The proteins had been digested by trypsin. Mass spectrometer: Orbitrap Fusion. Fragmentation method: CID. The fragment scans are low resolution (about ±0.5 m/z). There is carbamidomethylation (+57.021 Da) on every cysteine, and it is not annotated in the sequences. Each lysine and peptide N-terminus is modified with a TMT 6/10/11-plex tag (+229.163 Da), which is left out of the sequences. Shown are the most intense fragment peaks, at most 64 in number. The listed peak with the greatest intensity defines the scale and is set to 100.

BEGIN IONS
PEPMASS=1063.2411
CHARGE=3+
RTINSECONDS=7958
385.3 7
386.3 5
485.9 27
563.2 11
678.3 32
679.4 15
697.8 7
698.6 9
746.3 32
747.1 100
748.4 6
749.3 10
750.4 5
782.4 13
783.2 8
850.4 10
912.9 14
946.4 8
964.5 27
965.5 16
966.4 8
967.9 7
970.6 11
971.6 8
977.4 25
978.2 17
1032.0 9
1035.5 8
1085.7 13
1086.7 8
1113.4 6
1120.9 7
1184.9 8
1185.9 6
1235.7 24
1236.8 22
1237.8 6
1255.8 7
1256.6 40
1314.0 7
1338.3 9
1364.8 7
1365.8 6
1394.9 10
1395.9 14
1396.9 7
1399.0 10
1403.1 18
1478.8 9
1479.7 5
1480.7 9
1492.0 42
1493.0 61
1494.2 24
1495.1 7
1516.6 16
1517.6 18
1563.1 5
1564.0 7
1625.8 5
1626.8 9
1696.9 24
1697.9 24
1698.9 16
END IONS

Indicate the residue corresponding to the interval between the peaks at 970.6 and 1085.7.
Gap: 115.1 | Match: aspartate (D) | Residue mass: 115.0

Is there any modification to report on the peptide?
No reportable modification.

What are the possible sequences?
YGIDATNVGDEGGFAPPIVDVKEPLR - very strong

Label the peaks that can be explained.
m/z 385.3: y3
m/z 485.9: y6^2+
m/z 678.3: b4
m/z 679.4: b4 iso1
m/z 746.3: y11^2+
m/z 749.3: b5
m/z 750.4: b5 iso1
m/z 850.4: b6
m/z 912.9: y15^2+
m/z 964.5: b7
m/z 965.5: b7 iso1
m/z 970.6: y6
m/z 971.6: y6 iso1
m/z 977.4: y16^2+
m/z 1085.7: y7
m/z 1086.7: y7 iso1
m/z 1184.9: y8
m/z 1185.9: y8 iso1
m/z 1235.7: b10
m/z 1236.8: b10 iso1
m/z 1255.8: y22^2+
m/z 1364.8: b11
m/z 1365.8: b11 iso1
m/z 1394.9: y10
m/z 1478.8: b13
m/z 1479.7: b13 iso1
m/z 1492.0: y11
m/z 1563.1: y12
m/z 1625.8: b14
m/z 1696.9: b15
m/z 1697.9: b15 iso1

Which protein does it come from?
phosphopyruvate hydratase (PAPYR_1396, A0SNX4), residues 199 to 224.